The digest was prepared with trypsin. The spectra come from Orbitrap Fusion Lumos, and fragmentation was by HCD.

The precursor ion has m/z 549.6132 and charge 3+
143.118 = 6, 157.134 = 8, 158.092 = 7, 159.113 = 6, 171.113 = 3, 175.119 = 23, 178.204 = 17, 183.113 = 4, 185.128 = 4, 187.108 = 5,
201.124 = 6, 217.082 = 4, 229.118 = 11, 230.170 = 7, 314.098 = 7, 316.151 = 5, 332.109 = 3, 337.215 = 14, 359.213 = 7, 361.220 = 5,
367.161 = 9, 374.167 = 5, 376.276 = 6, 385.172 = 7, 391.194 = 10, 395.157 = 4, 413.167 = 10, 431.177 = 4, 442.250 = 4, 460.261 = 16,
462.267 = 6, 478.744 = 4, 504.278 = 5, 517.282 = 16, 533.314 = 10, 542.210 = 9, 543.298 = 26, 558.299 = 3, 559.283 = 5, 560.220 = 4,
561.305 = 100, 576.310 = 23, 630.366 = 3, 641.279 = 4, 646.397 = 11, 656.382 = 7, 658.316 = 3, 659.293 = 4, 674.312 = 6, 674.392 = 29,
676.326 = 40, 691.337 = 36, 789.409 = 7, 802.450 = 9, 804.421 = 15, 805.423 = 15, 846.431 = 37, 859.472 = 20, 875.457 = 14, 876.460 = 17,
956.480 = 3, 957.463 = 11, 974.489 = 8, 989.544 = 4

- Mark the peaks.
  y1-17	158.09
y1	175.12
a2	217.08
b3-18	314.10
int SVE	316.15
b3	332.11
y3	361.22
b4-18	413.17
b4	431.18
y4	462.27
b5-18	542.21
y5-18	558.30
y5-17	559.28
b5	560.22
y5	576.31
b6-18	641.28
b6	659.29
y6-17	674.31
y6	691.34
y7	804.42
y7 13C	805.42
y8	875.46

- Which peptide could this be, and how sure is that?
    EDSVEVLAIDNTSVR	very strong, 99%

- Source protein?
  Methylmalonyl-CoA mutase, mitochondrial (Mmut, P16332), residues 495 to 509.

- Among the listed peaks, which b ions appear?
  b3, b4, b5 and b6.